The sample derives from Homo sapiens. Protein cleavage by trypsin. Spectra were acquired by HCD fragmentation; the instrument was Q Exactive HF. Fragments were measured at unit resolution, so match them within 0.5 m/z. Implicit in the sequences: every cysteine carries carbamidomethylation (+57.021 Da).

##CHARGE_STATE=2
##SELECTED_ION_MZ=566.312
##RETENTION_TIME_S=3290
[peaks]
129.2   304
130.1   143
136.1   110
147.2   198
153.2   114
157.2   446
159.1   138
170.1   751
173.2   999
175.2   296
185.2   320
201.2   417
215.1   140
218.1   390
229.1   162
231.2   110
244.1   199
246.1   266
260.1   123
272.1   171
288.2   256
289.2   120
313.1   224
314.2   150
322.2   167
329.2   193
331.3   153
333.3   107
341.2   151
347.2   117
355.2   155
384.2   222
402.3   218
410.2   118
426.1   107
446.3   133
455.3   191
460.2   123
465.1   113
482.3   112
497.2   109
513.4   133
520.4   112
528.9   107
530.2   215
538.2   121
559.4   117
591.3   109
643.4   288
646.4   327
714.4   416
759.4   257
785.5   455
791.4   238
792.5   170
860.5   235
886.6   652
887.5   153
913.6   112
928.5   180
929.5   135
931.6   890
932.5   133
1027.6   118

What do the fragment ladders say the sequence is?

The precursor at m/z 566.312, charge 2+, has a neutral mass of 1130.609 Da.

Starting from water plus a proton (19.018), the y series reads from the C-terminus:
y1 147.2: +128.2 = K/Q
y2 260.1: +112.9 = L/I
y3 331.3: +71.2 = A
y4 402.3: +71.0 = A
y5 530.2: +127.9 = K/Q
y6 643.4: +113.2 = L/I
y7 714.4: +71.0 = A
y8 785.5: +71.1 = A
y9 886.6: +101.1 = T
What remains between the final y ion and the whole peptide (MH+)? 245.0 = perhaps M + N (order unknown)

b ions read from the N-terminal end; the starting point is a proton (1.007):
b2 246.1: +245.1 = perhaps M + N (order unknown)
b3 347.2: +101.1 = T

Reading, N- to C-terminus: {245.1}TAAL(K/Q)AAL(K/Q) (unresolved stretches are given as masses). Read L as L or I.

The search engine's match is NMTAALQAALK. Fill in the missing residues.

The gap of 245.1 is NM, calculated 245.083.
The whole peptide comes to 1130.612 Da, against 1130.609 measured.

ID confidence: 99%
Peak labels: 129.2 = y1-H2O | 147.2 = y1 | 218.1 = a2 | 229.1 = b2-NH3 | 246.1 = b2 | 260.1 = y2 | 322.2 = y6++ | 329.2 = b3-H2O | 331.3 = y3 | 347.2 = b3 | 402.3 = y4 | 530.2 = y5 | 643.4 = y6 | 714.4 = y7 | 785.5 = y8 | 886.6 = y9 | 887.5 = y9 isotope